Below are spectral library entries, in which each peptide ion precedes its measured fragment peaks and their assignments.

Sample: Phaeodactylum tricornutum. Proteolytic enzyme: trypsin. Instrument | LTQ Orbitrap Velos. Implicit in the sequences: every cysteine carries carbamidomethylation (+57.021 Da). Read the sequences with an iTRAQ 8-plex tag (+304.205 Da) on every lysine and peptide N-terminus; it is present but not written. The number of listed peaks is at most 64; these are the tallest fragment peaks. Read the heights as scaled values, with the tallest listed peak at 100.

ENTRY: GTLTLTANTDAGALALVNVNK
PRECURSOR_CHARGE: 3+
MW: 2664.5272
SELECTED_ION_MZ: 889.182
m/z | RelativeIntensity | Ion
--- | --- | ---
710.88 | 100 | 
778.47 | 96 | y4
877.54 | 86 | y5
565.36 | 70 | y2
589.34 | 63 | 
790.50 | 62 | b5
990.62 | 50 | y6
682.37 | 50 | 
746.40 | 49 | 
702.37 | 48 | 
962.58 | 47 | b7
1061.66 | 46 | y7
701.88 | 44 | 
451.32 | 42 | y1
891.54 | 41 | b6
664.43 | 37 | y3
646.85 | 32 | 
219.19 | 31 | 
673.36 | 31 | 
472.79 | 28 | 
638.34 | 28 | 
677.41 | 26 | b4
637.84 | 26 | 
844.47 | 25 | 
1177.65 | 23 | b9
1076.62 | 23 | b8
576.36 | 23 | b3
1491.80 | 21 | b13
697.40 | 21 | 
931.52 | 20 | 
305.21 | 18 | whole tag
737.40 | 18 | 
201.18 | 18 | 
110.07 | 17 | 
802.94 | 16 | 
136.08 | 16 | 
1363.74 | 15 | b11
1174.75 | 15 | y8
313.19 | 14 | internal VNV
580.33 | 13 | 
1292.69 | 13 | b10
944.58 | 13 | b7-H2O
949.52 | 12 | 
221.19 | 12 | 
203.18 | 12 | 
1103.60 | 11 | 
627.81 | 11 | 
761.45 | 11 | y4-NH3
957.55 | 11 | 
437.27 | 11 | 
836.44 | 11 | 
538.82 | 10 | 
402.16 | 10 | internal ANTD
185.13 | 10 | internal AL
205.19 | 10 | 
446.28 | 10 | 
838.46 | 10 | 
147.11 | 10 | 
503.21 | 10 | 
467.31 | 9 | 
143.10 | 9 | 
223.20 | 9 | 
509.77 | 9 | 
459.18 | 9 | 
END
ID confidence: confident, 99%

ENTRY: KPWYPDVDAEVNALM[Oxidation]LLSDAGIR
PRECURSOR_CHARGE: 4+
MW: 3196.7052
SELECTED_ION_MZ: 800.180
m/z | RelativeIntensity | Ion
--- | --- | ---
905.48 | 100 | b10++
731.40 | 60 | y7
618.32 | 51 | y6
844.49 | 44 | y8
991.53 | 44 | y9
698.71 | 42 | 
1047.56 | 41 | b13++
955.02 | 34 | b11++
1012.04 | 30 | b12++
592.35 | 30 | b4++
538.35 | 29 | 
840.96 | 29 | b9++
369.26 | 27 | b1++
1104.60 | 27 | y10
737.51 | 25 | b1
805.45 | 24 | b8++
869.54 | 23 | 
451.32 | 22 | 
647.83 | 19 | 
784.69 | 18 | 
722.47 | 16 | 
136.08 | 16 | immonium Y
927.53 | 15 | y9-CH4SO
637.02 | 15 | 
1012.53 | 14 | 
651.43 | 14 | 
416.26 | 14 | y4
1104.10 | 13 | b14++
784.43 | 13 | 
1294.63 | 13 | 
764.88 | 13 | 
740.02 | 12 | 
531.28 | 12 | y5
917.50 | 12 | 
785.42 | 11 | 
219.20 | 11 | 
765.37 | 11 | 
510.83 | 10 | b3++
1018.53 | 10 | 
729.36 | 10 | 
603.99 | 10 | 
901.53 | 10 | 
539.34 | 10 | 
729.85 | 10 | 
861.15 | 9 | 
779.06 | 9 | 
1105.63 | 9 | 
747.93 | 9 | b7++
904.98 | 9 | 
736.73 | 9 | 
952.17 | 8 | 
1178.10 | 8 | 
891.01 | 8 | 
574.80 | 8 | 
615.40 | 8 | 
1177.62 | 8 | b15++
748.45 | 8 | 
1289.69 | 8 | y12
926.54 | 8 | 
597.39 | 8 | 
1047.06 | 8 | 
574.30 | 7 | 
778.74 | 7 | 
1175.64 | 7 | y11
END
ID confidence: confident, 99%

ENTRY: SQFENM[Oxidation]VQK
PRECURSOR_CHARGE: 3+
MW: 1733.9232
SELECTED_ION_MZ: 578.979
m/z | RelativeIntensity | Ion
--- | --- | ---
451.31 | 100 | y1
562.35 | 87 | y2-NH3
910.45 | 84 | b5
520.30 | 72 | b2
796.41 | 65 | b4
667.37 | 54 | b3
529.24 | 52 | 
219.19 | 49 | 
678.44 | 38 | y3
201.18 | 37 | 
561.36 | 37 | 
524.27 | 37 | 
497.24 | 35 | 
392.24 | 29 | b1
305.21 | 29 | 
221.19 | 25 | 
319.08 | 22 | 
203.18 | 20 | 
175.12 | 17 | 
223.20 | 17 | 
524.78 | 17 | 
143.10 | 16 | 
867.46 | 16 | 
993.50 | 16 | 
502.29 | 16 | b2-H2O
1057.47 | 15 | b6
530.32 | 15 | 
521.31 | 15 | 
318.10 | 14 | 
391.16 | 14 | internal FEN
147.11 | 13 | 
102.05 | 13 | immonium E
639.37 | 12 | a3
159.10 | 12 | 
650.32 | 12 | 
281.19 | 11 | 
244.09 | 11 | 
149.12 | 11 | 
262.09 | 11 | internal NM[Oxidation]
768.41 | 10 | a4
205.19 | 10 | 
617.36 | 9 | 
875.51 | 9 | 
1055.98 | 9 | 
141.09 | 9 | 
226.08 | 9 | 
101.07 | 9 | immonium Q
648.15 | 9 | 
1670.76 | 9 | 
412.27 | 8 | 
141.10 | 8 | 
813.41 | 8 | 
530.73 | 8 | 
1177.05 | 8 | 
272.53 | 8 | 
438.73 | 8 | 
261.17 | 8 | 
153.11 | 8 | 
1632.04 | 8 | 
104.90 | 7 | 
267.71 | 7 | 
557.98 | 7 | 
373.12 | 7 | 
368.46 | 7 | 
END
ID confidence: confident, 99%

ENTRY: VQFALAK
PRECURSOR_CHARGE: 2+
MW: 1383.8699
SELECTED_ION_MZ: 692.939
m/z | RelativeIntensity | Ion
--- | --- | ---
404.28 | 100 | b1
201.18 | 64 | 
532.34 | 61 | b2
750.44 | 45 | b4
451.31 | 42 | y1
679.41 | 37 | b3
219.19 | 36 | 
203.18 | 35 | 
305.21 | 35 | whole tag
522.35 | 35 | y2
863.53 | 25 | b5
221.19 | 25 | 
376.28 | 25 | a1
205.19 | 22 | 
145.11 | 20 | 
147.11 | 19 | 
143.10 | 19 | 
141.09 | 19 | 
1080.67 | 19 | 
651.41 | 17 | a3
635.43 | 14 | y3
853.55 | 13 | y5
706.47 | 12 | y4
223.20 | 12 | 
347.17 | 11 | 
304.23 | 11 | 
149.12 | 10 | 
981.60 | 10 | y6
159.10 | 10 | 
504.34 | 9 | a2
722.44 | 9 | a4
161.11 | 8 | 
139.09 | 8 | 
165.12 | 7 | 
228.13 | 7 | 
314.15 | 6 | 
835.53 | 6 | a5
934.56 | 6 | b6
403.27 | 6 | 
233.13 | 6 | 
276.13 | 6 | internal QF
964.56 | 5 | 
375.20 | 5 | 
211.11 | 5 | 
304.17 | 5 | 
330.14 | 5 | 
188.15 | 4 | 
1223.75 | 4 | 
312.15 | 4 | 
219.11 | 4 | internal FA
163.11 | 4 | 
461.22 | 4 | 
443.23 | 4 | 
331.24 | 3 | 
215.12 | 3 | 
129.10 | 3 | 
332.20 | 3 | internal FAL
188.11 | 3 | 
1063.64 | 3 | 
157.10 | 3 | 
707.47 | 3 | 
248.14 | 3 | internal QF-CO
1220.73 | 3 | 
190.15 | 3 | 
END
ID confidence: confident, 99%

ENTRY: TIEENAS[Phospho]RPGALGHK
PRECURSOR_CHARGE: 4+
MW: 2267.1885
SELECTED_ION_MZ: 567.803
m/z | RelativeIntensity | Ion
--- | --- | ---
543.31 | 100 | parent-H3PO4++++
543.56 | 98 | parent-H3PO4++++ isotope
791.92 | 22 | b13-H3PO4++
451.31 | 21 | y1
294.69 | 20 | y2++
110.07 | 16 | immonium H
518.29 | 16 | 
538.81 | 15 | 
539.05 | 12 | 
543.05 | 10 | 
547.81 | 8 | 
548.06 | 8 | 
323.20 | 6 | y3++
648.38 | 6 | b3
548.30 | 5 | 
777.42 | 5 | b4
706.87 | 5 | b11-H3PO4++
535.95 | 5 | 
697.40 | 4 | y11-H3PO4++
535.27 | 4 | 
406.26 | 4 | b1
102.06 | 4 | immonium E
519.34 | 4 | b2
492.30 | 4 | y7++
677.04 | 4 | 
305.21 | 4 | whole tag
388.25 | 4 | 
509.78 | 4 | 
579.97 | 4 | 
509.28 | 4 | 
640.38 | 4 | y10-H3PO4++
762.42 | 4 | 
219.20 | 4 | 
761.90 | 3 | 
161.11 | 3 | 
539.55 | 3 | 
547.26 | 3 | 
597.63 | 3 | 
840.92 | 3 | b13++
221.20 | 3 | 
594.31 | 3 | b8-H3PO4++
793.41 | 3 | 
763.91 | 3 | 
534.78 | 3 | 
1136.45 | 3 | 
1163.14 | 2 | 
203.18 | 2 | 
740.40 | 2 | 
147.11 | 2 | 
367.74 | 2 | 
676.05 | 2 | 
558.61 | 2 | 
1268.47 | 2 | 
622.68 | 2 | 
651.35 | 2 | 
474.29 | 2 | 
1109.19 | 2 | 
524.65 | 2 | 
333.70 | 2 | 
149.52 | 2 | 
171.41 | 2 | 
104.52 | 2 | 
973.51 | 2 | 
425.50 | 2 | 
END
ID confidence: confident, 99%